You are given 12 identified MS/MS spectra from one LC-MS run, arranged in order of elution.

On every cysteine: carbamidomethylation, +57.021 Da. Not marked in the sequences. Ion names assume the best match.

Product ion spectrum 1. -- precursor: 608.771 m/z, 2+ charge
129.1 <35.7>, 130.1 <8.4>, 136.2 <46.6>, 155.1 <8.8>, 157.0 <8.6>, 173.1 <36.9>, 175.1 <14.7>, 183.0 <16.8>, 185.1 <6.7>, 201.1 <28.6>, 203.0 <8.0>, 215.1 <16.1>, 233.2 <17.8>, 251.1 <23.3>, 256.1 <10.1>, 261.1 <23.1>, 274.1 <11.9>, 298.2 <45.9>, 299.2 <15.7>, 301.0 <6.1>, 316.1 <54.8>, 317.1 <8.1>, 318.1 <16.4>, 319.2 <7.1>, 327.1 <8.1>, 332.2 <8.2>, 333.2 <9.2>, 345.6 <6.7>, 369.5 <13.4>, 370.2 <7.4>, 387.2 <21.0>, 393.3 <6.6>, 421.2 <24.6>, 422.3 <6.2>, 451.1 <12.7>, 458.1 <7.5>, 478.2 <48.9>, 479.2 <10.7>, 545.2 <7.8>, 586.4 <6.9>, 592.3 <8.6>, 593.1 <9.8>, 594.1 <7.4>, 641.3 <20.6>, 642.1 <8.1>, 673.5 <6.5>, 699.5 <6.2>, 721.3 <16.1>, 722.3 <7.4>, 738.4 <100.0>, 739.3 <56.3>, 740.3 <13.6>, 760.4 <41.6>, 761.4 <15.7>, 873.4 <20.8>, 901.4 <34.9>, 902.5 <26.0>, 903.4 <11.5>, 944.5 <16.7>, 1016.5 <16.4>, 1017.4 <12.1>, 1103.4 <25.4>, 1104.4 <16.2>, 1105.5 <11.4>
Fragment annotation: 738.4 -> y6, 316.1 -> b3, 478.2 -> y4, 136.2 -> Y immonium, 298.2 -> b3-18, 173.1 -> a2, 129.1 -> y1-18, 901.4 -> y7, 201.1 -> b2, 902.5 -> y7+i, 1103.4 -> y9, 261.1 -> y2, 641.3 -> y5, 1016.5 -> y8, 318.1 -> y3, 1104.4 -> y9+i, 721.3 -> b6-18 or y6-17, 1017.4 -> y8+i, 479.2 -> b4, 301.0 -> y3-17
Top candidate: LSDYPYCGNK, near certain
Backbone bonds with an ion: 8 of 9

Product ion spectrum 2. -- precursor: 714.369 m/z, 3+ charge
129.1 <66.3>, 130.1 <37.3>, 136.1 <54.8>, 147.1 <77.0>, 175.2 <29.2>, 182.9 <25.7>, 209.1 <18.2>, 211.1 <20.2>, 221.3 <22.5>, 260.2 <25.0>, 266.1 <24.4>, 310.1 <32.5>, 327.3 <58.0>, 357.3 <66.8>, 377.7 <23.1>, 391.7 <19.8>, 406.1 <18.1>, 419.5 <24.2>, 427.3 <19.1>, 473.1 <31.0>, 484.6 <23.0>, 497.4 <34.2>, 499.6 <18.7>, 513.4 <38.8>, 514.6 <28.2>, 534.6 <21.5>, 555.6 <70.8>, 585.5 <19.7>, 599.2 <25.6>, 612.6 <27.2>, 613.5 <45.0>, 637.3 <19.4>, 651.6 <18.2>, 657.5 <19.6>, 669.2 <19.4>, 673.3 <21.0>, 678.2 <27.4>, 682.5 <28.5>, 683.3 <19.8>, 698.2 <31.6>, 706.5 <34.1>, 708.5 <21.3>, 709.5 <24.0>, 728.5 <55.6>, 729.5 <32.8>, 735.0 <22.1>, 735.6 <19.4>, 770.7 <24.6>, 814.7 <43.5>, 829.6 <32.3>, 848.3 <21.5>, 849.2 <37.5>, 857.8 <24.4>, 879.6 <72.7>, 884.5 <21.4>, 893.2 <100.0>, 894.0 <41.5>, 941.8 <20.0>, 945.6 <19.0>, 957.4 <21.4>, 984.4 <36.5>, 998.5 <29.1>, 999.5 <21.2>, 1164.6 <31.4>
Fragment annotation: 893.2 -> b16^2, 147.1 -> y1, 555.6 -> b9^2, 357.3 -> y3, 129.1 -> a1 or y1-18, 327.3 -> b5^2, 260.2 -> y2, 857.8 -> b15^2, 221.3 -> b3^2, 735.0 -> b12^2, 708.5 -> precursor-18^3, 673.3 -> y7, 941.8 -> b17^2, 391.7 -> b6^2
Top candidate: RRKPDEVLDDEDTGSAPLK, near certain
Backbone bonds with an ion: 9 of 18

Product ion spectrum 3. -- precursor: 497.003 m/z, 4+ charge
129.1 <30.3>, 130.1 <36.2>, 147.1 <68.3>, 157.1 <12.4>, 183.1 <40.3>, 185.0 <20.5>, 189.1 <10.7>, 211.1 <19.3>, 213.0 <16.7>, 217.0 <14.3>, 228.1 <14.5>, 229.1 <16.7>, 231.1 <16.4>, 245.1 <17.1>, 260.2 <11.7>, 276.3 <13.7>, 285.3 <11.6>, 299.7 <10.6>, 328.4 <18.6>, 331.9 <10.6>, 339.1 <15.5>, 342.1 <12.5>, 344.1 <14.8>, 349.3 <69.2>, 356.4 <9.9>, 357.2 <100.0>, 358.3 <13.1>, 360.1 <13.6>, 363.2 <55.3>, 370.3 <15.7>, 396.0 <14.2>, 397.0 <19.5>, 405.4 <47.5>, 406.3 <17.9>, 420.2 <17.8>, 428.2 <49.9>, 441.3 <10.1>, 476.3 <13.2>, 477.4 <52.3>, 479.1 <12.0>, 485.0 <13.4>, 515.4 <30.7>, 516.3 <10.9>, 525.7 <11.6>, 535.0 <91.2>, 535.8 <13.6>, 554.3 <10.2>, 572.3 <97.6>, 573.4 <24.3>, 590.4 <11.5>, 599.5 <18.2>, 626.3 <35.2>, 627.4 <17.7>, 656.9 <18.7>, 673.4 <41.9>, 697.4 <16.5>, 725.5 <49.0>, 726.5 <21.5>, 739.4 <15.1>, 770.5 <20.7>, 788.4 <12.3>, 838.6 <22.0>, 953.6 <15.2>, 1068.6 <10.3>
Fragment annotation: 357.2 -> y3, 572.3 -> y6, 535.0 -> b9^2, 147.1 -> y1, 363.2 -> b6^2, 477.4 -> b8^2, 428.2 -> y4, 725.5 -> b6, 673.4 -> y7, 626.3 -> b5, 515.4 -> y5, 129.1 -> a1 or y1-18, 573.4 -> y6+i, 838.6 -> b7, 726.5 -> b6+i, 770.5 -> b14-18^2 or y8-18, 656.9 -> b11^2, 599.5 -> b10^2, 627.4 -> b5+i, 697.4 -> a6, 953.6 -> b8, 358.3 -> y3+i, 788.4 -> y8, 260.2 -> y2, 285.3 -> b2, 590.4 -> b10-18^2, 516.3 -> y5+i, 1068.6 -> b9, 554.3 -> y6-18
Top candidate: RKPDEVLDDEDTGSAPLK, near certain
Backbone bonds with an ion: 14 of 17

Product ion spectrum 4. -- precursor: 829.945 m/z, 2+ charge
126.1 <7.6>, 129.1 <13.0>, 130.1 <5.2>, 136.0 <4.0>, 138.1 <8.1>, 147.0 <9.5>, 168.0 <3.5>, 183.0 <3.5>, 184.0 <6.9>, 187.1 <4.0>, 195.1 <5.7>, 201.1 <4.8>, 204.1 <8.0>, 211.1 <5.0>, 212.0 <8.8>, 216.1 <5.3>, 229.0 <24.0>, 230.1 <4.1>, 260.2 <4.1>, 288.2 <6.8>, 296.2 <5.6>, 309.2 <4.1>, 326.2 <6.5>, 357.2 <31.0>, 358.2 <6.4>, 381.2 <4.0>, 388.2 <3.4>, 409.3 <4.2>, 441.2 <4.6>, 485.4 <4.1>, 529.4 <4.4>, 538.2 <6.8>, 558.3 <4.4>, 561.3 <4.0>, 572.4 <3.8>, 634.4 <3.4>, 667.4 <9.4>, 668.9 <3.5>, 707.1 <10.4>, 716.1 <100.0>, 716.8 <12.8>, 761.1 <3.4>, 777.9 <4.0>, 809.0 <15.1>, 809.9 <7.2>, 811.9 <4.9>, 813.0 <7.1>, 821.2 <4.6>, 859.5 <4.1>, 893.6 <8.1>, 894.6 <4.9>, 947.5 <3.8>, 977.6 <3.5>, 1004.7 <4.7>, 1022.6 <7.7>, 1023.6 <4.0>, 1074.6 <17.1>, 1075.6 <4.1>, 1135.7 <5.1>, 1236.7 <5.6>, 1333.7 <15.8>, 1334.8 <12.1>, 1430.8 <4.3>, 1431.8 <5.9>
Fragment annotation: 716.1 -> y13^2, 357.2 -> y3, 229.0 -> b2, 1333.7 -> y12, 129.1 -> y1-18, 1334.8 -> y12+i, 707.1 -> y13-18^2, 147.0 -> y1, 667.4 -> y12^2, 212.0 -> b2-17, 893.6 -> y8, 1022.6 -> y9, 326.2 -> b3, 358.2 -> y3+i, 1236.7 -> y11, 1135.7 -> y10, 211.1 -> b2-18, 894.6 -> y8+i, 201.1 -> a2, 1430.8 -> y13, 485.4 -> y4, 260.2 -> y2, 309.2 -> b3-17, 1023.6 -> y9+i, 136.0 -> Y immonium, 572.4 -> y5
Top candidate: NNPPTLEGTYSKPLK, near certain
Backbone bonds with an ion: 11 of 14

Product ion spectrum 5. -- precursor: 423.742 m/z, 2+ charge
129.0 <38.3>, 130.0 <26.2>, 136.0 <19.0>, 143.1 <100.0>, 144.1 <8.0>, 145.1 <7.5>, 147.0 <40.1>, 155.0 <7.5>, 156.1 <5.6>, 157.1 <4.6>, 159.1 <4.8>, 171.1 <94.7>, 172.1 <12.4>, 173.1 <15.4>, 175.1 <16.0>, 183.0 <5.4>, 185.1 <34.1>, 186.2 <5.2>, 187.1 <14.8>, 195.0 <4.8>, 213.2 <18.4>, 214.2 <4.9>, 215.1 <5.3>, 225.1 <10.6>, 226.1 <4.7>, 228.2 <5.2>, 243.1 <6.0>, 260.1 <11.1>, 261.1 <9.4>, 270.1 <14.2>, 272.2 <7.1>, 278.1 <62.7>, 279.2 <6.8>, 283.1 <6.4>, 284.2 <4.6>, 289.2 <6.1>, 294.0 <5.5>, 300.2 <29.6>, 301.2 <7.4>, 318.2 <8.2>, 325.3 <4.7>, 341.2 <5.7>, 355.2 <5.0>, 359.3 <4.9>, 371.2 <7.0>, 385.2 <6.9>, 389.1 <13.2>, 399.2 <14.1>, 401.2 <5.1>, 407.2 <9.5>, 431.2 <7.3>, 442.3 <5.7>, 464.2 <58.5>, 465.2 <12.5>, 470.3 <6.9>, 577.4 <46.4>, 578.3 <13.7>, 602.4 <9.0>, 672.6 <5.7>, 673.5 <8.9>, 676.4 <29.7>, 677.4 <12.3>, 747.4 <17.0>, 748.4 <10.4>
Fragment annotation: 143.1 -> a2, 171.1 -> b2, 278.1 -> y2, 464.2 -> y4, 577.4 -> y5, 147.0 -> y1, 129.0 -> y1-18, 676.4 -> y6, 747.4 -> y7, 270.1 -> b3, 578.3 -> y5+i, 465.2 -> y4+i, 677.4 -> y6+i, 260.1 -> y2-18, 748.4 -> y7+i, 407.2 -> y3, 289.2 -> y5^2
Top candidate: VAVIGEMK, near certain
Backbone bonds with an ion: 7 of 7

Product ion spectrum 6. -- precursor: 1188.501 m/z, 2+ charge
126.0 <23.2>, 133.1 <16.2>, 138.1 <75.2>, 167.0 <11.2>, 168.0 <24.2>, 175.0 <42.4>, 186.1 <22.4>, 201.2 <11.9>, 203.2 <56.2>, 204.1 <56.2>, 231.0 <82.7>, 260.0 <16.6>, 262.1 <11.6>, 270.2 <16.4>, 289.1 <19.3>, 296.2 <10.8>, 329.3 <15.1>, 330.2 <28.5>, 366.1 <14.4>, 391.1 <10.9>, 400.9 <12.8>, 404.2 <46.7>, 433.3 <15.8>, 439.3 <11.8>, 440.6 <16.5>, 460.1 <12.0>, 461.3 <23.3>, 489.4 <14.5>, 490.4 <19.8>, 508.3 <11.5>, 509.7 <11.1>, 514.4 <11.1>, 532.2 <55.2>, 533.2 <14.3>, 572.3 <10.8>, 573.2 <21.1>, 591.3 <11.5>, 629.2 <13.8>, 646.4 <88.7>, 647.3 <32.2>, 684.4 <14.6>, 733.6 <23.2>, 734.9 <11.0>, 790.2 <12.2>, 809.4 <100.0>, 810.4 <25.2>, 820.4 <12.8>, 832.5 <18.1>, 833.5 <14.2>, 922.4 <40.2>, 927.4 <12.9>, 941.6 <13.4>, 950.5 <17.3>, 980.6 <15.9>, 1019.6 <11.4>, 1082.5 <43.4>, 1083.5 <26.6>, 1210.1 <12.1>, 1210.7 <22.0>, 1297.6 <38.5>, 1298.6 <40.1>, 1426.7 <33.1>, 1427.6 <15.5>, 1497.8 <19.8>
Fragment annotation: 809.4 -> y6, 646.4 -> y5, 231.0 -> b2, 203.2 -> a2, 532.2 -> y4, 404.2 -> y3, 1082.5 -> y8, 175.0 -> y1, 922.4 -> y7, 1297.6 -> y10, 1426.7 -> y11, 647.3 -> y5+i, 330.2 -> b3, 1083.5 -> y8+i, 810.4 -> y6+i, 1210.7 -> y9, 573.2 -> b5-18, 490.4 -> b4, 1497.8 -> y12, 950.5 -> b8, 1427.6 -> y11+i, 533.2 -> y4+i, 629.2 -> y5-17, 591.3 -> b5
Top candidate: MVVCTCQAESQCLYNQNDR, near certain
Backbone bonds with an ion: 15 of 18

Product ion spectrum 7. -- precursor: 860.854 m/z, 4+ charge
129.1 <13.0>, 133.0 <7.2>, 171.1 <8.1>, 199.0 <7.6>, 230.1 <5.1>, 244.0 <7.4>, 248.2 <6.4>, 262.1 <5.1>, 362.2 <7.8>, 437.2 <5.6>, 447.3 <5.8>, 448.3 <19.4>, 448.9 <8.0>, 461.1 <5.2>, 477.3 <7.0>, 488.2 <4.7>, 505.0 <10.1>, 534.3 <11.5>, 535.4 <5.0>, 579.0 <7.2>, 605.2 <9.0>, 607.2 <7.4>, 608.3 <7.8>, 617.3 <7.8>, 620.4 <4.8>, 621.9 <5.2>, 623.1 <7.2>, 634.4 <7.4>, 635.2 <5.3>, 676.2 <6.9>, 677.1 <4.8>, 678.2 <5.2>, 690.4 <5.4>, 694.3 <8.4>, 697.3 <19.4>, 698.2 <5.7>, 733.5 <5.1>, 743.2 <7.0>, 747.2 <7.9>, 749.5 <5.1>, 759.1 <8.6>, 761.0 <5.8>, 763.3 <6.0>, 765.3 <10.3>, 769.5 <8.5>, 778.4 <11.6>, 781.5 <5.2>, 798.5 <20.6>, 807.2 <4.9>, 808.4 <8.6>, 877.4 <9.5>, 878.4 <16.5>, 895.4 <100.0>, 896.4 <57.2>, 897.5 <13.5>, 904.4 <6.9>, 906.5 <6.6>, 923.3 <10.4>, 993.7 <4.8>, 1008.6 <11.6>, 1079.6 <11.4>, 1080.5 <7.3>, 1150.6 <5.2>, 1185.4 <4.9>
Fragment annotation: 895.4 -> y8, 896.4 -> y8+i, 798.5 -> y7, 448.3 -> y8^2, 697.3 -> y6, 878.4 -> b15^2 or y8-17, 129.1 -> y1-18, 778.4 -> b13^2, 1008.6 -> y9, 1079.6 -> y10, 923.3 -> b7, 505.0 -> y9^2 or b4, 877.4 -> y8-18, 769.5 -> b13-18^2, 362.2 -> y3, 634.4 -> b5, 1080.5 -> y10+i, 477.3 -> y4, 763.3 -> b6, 698.2 -> y6+i, 1150.6 -> y11, 230.1 -> b2, 488.2 -> b4-17
Top candidate: TKDCEECTCGQDAISCCNTAAIPTGYDTNK, near certain
Backbone bonds with an ion: 13 of 29

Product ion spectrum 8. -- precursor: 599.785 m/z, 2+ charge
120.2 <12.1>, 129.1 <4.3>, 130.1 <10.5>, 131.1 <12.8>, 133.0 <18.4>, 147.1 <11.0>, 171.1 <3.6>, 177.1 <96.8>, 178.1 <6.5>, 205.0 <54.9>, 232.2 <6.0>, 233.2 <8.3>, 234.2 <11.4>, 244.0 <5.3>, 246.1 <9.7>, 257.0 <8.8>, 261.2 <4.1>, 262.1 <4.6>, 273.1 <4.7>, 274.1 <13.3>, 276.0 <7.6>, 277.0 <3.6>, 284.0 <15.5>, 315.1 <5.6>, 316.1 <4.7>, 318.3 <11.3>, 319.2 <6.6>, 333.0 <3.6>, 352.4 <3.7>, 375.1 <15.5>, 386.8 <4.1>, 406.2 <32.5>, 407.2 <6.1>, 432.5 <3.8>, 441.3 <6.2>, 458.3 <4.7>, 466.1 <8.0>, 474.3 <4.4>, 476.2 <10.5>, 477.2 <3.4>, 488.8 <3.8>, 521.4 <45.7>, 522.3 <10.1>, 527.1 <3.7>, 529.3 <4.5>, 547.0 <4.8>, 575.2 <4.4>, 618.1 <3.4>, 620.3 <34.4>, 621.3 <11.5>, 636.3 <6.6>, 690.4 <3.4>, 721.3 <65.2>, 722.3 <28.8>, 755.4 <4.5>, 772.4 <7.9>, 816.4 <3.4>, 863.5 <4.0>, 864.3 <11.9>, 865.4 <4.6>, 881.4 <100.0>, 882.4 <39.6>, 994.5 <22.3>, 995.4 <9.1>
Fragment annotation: 881.4 -> y7, 177.1 -> a2, 721.3 -> y6, 205.0 -> b2, 521.4 -> y4, 882.4 -> y7+i, 620.3 -> y5, 406.2 -> y3, 722.3 -> y6+i, 994.5 -> y8, 120.2 -> F immonium, 864.3 -> y7-17, 621.3 -> y5+i, 318.3 -> b3, 147.1 -> y1, 130.1 -> y1-17, 522.3 -> y4+i, 246.1 -> y2, 995.4 -> y8+i, 441.3 -> y7^2, 407.2 -> y3+i, 865.4 -> y7-17+i, 129.1 -> y1-18, 863.5 -> y7-18
Top candidate: GFICTVDCVK, near certain
Backbone bonds with an ion: 8 of 9

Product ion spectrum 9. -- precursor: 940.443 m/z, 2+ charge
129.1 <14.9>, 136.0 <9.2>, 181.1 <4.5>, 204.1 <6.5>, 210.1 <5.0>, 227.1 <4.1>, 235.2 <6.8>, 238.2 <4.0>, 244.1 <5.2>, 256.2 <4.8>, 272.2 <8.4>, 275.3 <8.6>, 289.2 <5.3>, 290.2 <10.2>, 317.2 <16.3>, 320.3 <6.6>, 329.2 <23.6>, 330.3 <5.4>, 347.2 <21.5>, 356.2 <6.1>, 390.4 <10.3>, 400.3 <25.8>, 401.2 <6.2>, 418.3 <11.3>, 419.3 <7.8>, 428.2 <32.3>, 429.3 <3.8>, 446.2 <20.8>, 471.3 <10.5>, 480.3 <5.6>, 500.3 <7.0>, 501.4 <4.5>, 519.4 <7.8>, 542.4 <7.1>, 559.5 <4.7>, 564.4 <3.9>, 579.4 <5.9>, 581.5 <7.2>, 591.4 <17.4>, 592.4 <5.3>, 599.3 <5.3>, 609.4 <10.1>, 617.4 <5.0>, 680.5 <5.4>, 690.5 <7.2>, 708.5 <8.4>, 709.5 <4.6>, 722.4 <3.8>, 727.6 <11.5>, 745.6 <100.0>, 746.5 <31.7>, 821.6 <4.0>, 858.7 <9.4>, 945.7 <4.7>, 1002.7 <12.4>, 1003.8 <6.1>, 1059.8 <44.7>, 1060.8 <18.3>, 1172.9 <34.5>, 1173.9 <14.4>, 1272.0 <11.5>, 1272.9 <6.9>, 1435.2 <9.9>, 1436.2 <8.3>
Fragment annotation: 745.6 -> y7, 1059.8 -> y11, 1172.9 -> y12, 428.2 -> b4-18, 746.5 -> y7+i, 329.2 -> b3-18, 347.2 -> b3, 446.2 -> b4, 1060.8 -> y11+i, 591.4 -> b5-18, 1173.9 -> y12+i, 1002.7 -> y10, 1272.0 -> y13, 727.6 -> y7-18, 418.3 -> a4, 390.4 -> y4, 290.2 -> b2, 609.4 -> b5, 1435.2 -> y14, 858.7 -> y8, 136.0 -> Y immonium, 275.3 -> y3, 272.2 -> b2-18, 708.5 -> b6, 1436.2 -> y14+i, 519.4 -> y5, 690.5 -> b6-18, 581.5 -> a5, 1272.9 -> y13+i, 1003.8 -> y10+i, 680.5 -> a6, 592.4 -> b5-18+i, 945.7 -> y9, 709.5 -> b6+i, 821.6 -> b7, 429.3 -> b4-18+i
Top candidate: ECGVYVIGGSIPEEDAGK, near certain
Backbone bonds with an ion: 13 of 17

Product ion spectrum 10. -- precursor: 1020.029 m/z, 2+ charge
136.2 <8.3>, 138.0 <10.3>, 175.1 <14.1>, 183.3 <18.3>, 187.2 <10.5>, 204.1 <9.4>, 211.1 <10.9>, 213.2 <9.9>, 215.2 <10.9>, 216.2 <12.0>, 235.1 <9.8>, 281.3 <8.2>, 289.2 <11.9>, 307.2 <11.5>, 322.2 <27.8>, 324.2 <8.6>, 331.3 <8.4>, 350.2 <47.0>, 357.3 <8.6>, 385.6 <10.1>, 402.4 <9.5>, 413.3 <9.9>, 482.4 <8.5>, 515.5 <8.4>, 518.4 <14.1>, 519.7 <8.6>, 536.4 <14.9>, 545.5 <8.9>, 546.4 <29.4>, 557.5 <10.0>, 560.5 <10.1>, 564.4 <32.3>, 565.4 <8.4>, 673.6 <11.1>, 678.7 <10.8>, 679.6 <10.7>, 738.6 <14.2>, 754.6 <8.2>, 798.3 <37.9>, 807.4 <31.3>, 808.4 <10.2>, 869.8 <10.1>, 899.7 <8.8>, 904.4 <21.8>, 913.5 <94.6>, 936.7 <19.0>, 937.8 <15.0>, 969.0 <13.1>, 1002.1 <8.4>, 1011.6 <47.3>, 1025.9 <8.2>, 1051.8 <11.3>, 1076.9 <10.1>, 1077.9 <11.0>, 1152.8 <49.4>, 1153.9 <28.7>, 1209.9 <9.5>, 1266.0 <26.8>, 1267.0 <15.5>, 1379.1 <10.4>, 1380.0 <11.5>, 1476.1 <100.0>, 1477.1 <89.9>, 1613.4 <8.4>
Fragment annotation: 1476.1 -> y12, 1477.1 -> y12+i, 1152.8 -> y9, 798.3 -> y13-18^2, 564.4 -> b5, 807.4 -> y13^2 or y6, 546.4 -> b5-18, 1153.9 -> y9+i, 1266.0 -> y10, 936.7 -> y7, 1267.0 -> y10+i, 536.4 -> a5, 738.6 -> y12^2, 175.1 -> y1, 289.2 -> y2, 1051.8 -> y8, 215.2 -> b2, 678.7 -> y5, 187.2 -> a2, 1379.1 -> y11, 869.8 -> b8-18, 402.4 -> y3, 565.4 -> b5+i, 515.5 -> y4, 136.2 -> Y immonium
Top candidate: LTPDHPLITDEEYIINR, near certain
Backbone bonds with an ion: 12 of 16

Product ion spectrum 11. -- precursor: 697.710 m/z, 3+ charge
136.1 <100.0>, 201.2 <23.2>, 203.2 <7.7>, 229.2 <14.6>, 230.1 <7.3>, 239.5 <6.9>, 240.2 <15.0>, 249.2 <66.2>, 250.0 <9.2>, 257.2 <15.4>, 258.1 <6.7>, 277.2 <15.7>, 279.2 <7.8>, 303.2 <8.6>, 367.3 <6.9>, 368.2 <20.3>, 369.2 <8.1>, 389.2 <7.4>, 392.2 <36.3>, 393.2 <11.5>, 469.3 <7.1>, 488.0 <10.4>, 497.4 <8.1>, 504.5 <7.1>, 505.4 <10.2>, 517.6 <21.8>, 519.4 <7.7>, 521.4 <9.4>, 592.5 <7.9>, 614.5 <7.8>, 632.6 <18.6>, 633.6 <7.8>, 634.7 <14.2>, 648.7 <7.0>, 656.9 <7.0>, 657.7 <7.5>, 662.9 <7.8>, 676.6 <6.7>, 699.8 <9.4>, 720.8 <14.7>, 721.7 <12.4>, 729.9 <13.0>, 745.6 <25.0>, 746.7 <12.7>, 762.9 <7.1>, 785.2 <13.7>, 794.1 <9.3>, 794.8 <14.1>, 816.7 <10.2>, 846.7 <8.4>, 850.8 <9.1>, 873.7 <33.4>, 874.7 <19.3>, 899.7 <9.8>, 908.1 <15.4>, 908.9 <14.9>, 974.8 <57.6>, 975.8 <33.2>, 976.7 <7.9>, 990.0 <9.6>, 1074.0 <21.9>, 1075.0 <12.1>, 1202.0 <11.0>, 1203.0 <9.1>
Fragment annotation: 136.1 -> Y immonium, 249.2 -> a2, 974.8 -> y9, 392.2 -> b3, 873.7 -> y8, 975.8 -> y9+i, 745.6 -> y6, 1074.0 -> y10, 517.6 -> y4, 874.7 -> y8+i, 632.6 -> y5, 277.2 -> b2, 908.1 -> y16^2, 634.7 -> b5, 785.2 -> y14-18^2, 729.9 -> y13^2, 746.7 -> y6+i, 1075.0 -> y10+i, 393.2 -> b3+i, 1202.0 -> y11, 488.0 -> y9^2, 505.4 -> b4, 816.7 -> y7, 990.0 -> y17^2, 794.1 -> y14^2, 1203.0 -> y11+i, 850.8 -> y15^2, 303.2 -> y2, 592.5 -> y11-18^2, 614.5 -> y5-18, 633.6 -> y5+i
Top candidate: LYDIEQQQVTGALDTIRK, near certain
Backbone bonds with an ion: 14 of 17

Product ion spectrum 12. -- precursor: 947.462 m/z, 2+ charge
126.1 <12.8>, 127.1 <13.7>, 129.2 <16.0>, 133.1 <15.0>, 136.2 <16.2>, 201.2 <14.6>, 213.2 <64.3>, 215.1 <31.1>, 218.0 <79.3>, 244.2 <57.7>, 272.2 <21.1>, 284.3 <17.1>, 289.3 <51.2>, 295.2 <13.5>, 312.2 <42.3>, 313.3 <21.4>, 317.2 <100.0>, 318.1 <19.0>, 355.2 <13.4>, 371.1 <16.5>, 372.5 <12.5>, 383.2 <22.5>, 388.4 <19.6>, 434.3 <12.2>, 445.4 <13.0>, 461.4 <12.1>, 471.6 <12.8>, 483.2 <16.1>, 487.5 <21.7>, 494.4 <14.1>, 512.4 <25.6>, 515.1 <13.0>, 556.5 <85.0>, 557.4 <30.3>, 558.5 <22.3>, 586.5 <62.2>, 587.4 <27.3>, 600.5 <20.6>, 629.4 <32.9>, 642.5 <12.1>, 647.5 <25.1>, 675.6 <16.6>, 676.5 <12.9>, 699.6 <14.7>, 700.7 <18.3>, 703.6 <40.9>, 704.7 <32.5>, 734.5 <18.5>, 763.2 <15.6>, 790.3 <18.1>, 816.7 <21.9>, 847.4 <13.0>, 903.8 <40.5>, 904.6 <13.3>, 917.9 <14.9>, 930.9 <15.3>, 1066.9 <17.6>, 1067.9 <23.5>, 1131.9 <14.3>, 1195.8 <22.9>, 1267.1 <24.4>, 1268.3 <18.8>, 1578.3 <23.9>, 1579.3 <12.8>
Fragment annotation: 317.2 -> b3, 556.5 -> y5, 218.0 -> b2, 244.2 -> y2, 289.3 -> a3, 703.6 -> y6, 903.8 -> y8, 557.4 -> y5+i, 1267.1 -> y11, 1195.8 -> y10, 816.7 -> y7, 600.5 -> a6, 1268.3 -> y11+i, 1066.9 -> y9, 136.2 -> Y immonium, 129.2 -> y1-18, 133.1 -> a1, 699.6 -> b7, 372.5 -> y3
Top candidate: CGVPDVAEYSLFPSQPK, near certain
Backbone bonds with an ion: 11 of 16

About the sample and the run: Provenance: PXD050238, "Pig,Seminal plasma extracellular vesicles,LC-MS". The sample derives from Sus scrofa domesticus. Sample details: strain: Yorkshire; material: seminal plasma extracellular vesicles; extract: ultracentrifugation-isolated vesicles, urea lysis, FASP trypsin digest. For digestion, trypsin was used. Instrument: Orbitrap Fusion (fragmentation by HCD). The fragment scans are low resolution (about ±0.5 m/z).